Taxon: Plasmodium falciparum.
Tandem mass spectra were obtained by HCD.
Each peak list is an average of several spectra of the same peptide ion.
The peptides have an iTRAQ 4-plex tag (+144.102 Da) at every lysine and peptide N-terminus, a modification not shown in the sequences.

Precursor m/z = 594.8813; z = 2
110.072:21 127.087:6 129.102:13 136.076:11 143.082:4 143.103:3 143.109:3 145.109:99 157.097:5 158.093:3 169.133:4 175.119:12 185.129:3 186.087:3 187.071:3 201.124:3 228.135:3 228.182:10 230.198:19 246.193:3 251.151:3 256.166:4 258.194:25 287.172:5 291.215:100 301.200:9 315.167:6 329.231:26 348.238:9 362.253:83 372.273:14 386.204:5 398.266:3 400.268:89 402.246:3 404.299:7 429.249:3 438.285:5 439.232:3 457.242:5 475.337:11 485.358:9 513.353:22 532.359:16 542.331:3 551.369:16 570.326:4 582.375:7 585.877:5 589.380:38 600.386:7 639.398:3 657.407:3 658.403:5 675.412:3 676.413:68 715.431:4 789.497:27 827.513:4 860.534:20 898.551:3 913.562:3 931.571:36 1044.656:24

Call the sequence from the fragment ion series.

Precursor: m/z 594.8813; charge: 2+; neutral mass: 1187.748 Da.

The y-ion series, read from the C-terminus, with a start of 19.018 (water plus a proton):
y1 291.215: +272.197 = K(+144.10)
y2 362.253: +71.038 = A
y3 475.337: +113.084 = L/I
y4 532.359: +57.022 = G
y5 589.380: +57.021 = G
y6 676.413: +87.033 = S
y7 789.497: +113.084 = L/I
y8 860.534: +71.037 = A
y9 931.571: +71.037 = A
From: last y ion; to: whole peptide (MH+); difference: 257.18 = L/I with the terminal +144.10

b ions in order from the N-terminus, measured from a proton (1.007):
b1 258.194: +257.187 = L/I with the terminal +144.10
b2 329.231: +71.037 = A
b3 400.268: +71.037 = A
b4 513.353: +113.085 = L/I
b5 600.386: +87.033 = S
b6 657.407: +57.021 = G
b8 827.513: +170.106 = a gap, perhaps A + V, or G + L/I
b9 898.551: +71.038 = A
MH+ minus water minus the last b ion: 272.19 = K(+144.10)

This spectrum was matched to IAALSGGIAK, which has a computed mass of 1187.748 Da. The ladders do not distinguish L from I.

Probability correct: 99%
Peak identities: 143.082 [int. AA]; 145.109 [intact tag]; 185.129 [int. AL]; 201.124 [int. LS]; 228.135 [int. GGI]; 230.198 [a1]; 256.166 [int. AAL]; 258.194 [b1]; 291.215 [y1]; 315.167 [int. LSGG]; 329.231 [b2]; 362.253 [y2]; 372.273 [a3]; 400.268 [b3]; 475.337 [y3]; 485.358 [a4]; 513.353 [b4]; 532.359 [y4]; 582.375 [b5-H2O]; 585.877 [p-H2O^2]; 589.380 [y5]; 600.386 [b5]; 639.398 [b6-H2O]; 657.407 [b6]; 658.403 [y6-H2O]; 676.413 [y6]; 789.497 [y7]; 827.513 [b8]; 860.534 [y8]; 898.551 [b9]; 913.562 [y9-H2O]; 931.571 [y9]